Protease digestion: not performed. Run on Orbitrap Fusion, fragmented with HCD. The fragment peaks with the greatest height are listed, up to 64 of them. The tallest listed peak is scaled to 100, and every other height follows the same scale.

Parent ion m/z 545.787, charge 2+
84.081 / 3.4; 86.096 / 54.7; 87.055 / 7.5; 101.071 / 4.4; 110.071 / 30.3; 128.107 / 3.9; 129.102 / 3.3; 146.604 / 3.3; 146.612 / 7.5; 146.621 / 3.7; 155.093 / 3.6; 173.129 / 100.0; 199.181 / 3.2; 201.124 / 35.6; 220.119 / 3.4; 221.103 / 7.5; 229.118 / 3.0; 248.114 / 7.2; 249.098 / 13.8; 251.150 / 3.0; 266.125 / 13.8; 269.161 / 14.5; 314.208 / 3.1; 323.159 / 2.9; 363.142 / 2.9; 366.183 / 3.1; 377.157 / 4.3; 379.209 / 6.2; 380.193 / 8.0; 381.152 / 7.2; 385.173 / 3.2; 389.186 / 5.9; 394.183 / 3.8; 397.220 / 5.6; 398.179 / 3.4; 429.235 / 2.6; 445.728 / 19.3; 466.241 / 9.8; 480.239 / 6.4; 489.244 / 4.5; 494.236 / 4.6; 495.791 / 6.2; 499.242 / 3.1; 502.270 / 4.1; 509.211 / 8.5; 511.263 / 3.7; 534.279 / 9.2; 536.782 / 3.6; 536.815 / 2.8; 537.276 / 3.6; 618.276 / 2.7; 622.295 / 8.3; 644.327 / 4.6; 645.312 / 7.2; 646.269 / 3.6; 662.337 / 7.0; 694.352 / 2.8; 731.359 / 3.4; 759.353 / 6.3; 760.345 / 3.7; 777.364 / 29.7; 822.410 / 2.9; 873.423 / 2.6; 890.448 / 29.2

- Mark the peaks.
  m/z 86.096: immonium L/I
m/z 101.071: immonium Q
m/z 110.071: immonium H
m/z 173.129: a2
m/z 201.124: b2
m/z 229.118: LD internal
m/z 251.150: y2-18
m/z 266.125: QH internal
m/z 269.161: y2
m/z 314.208: b3
m/z 323.159: y5-17^2
m/z 379.209: y3-18
m/z 380.193: y3-17
m/z 381.152: DQH internal
m/z 389.186: y6^2
m/z 394.183: QHQ internal
m/z 397.220: y3
m/z 429.235: b4
m/z 445.728: y7^2
m/z 480.239: b8^2
m/z 494.236: LDQH internal
m/z 502.270: y8^2
m/z 509.211: DQHQ internal
m/z 534.279: y4
m/z 536.782: precursor-18^2
m/z 537.276: precursor-17^2
m/z 645.312: y5-17
m/z 662.337: y5
m/z 694.352: b6
m/z 759.353: y6-18
m/z 760.345: y6-17
m/z 777.364: y6
m/z 822.410: b7
m/z 873.423: y7-17
m/z 890.448: y7

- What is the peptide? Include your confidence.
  {"SLLDQHQHL": "99%"}